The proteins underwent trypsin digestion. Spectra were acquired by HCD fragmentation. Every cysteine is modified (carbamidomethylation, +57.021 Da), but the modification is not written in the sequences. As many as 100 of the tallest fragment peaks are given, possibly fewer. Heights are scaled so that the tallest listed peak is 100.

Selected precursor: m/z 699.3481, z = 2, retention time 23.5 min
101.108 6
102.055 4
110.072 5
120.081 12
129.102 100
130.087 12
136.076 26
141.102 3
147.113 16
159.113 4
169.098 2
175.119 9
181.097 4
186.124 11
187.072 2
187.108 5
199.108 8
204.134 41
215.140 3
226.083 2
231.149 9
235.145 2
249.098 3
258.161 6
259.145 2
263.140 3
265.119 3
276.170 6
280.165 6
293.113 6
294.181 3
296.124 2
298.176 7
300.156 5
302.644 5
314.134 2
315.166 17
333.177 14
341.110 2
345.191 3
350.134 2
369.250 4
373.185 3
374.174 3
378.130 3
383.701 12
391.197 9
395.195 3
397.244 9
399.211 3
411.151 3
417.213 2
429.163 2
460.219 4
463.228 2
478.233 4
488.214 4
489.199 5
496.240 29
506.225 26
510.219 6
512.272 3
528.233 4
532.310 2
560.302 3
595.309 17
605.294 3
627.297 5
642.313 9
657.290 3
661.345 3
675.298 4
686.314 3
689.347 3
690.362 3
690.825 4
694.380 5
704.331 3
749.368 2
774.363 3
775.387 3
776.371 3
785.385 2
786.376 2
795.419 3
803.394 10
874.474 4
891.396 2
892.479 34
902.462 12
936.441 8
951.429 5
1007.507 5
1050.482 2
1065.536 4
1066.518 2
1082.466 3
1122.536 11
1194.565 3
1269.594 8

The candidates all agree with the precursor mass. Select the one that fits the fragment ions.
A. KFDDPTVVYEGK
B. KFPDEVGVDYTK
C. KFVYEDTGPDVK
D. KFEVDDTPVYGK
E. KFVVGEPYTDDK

A
Tally of matched b and y ions: 19 for A, 4 for B, 4 for C, 6 for D and 4 for E.

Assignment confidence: firm, 99%
Fragment matches:
y1-H2O+	129.102
y2+	204.134
y8+	892.479
y4+	496.240
Y immonium	136.076
b4+	506.225
y5+	595.309
y3-H2O+	315.166
y1+	147.113
y3+	333.177
F immonium	120.081
y1-NH3+	130.087
b8+	902.462
y10+	1122.536
y2-H2O+	186.124
b7+	803.394
b3+	391.197
internal PTVV	397.244
y11+	1269.594
internal PT	199.108
internal PTV	298.176
b2+	276.170
a1+	101.108
internal PTV-H2O	280.165
b2-H2O+	258.161
internal YE	293.113
b4-NH3+	489.199
y2-NH3+	187.108
y9+	1007.507
y6+	694.380
internal PT-H2O	181.097
E immonium	102.055
y4-H2O+	478.233
b9+	1065.536
b4-H2O+	488.214
y8-H2O+	874.474
b3-H2O+	373.185
internal FDD	378.130
internal PTVVYE	689.347
b6+	704.331
y7+	795.419
b10+	1194.565
b6-H2O+	686.314
internal VY	263.140
internal YE-CO	265.119
b3-NH3+	374.174
internal VY-CO	235.145
b2-NH3+	259.145
internal DPT-H2O	296.124
internal DDPT	429.163
internal EG	187.072
b7-H2O+	785.385
internal YEG	350.134
internal DPT	314.134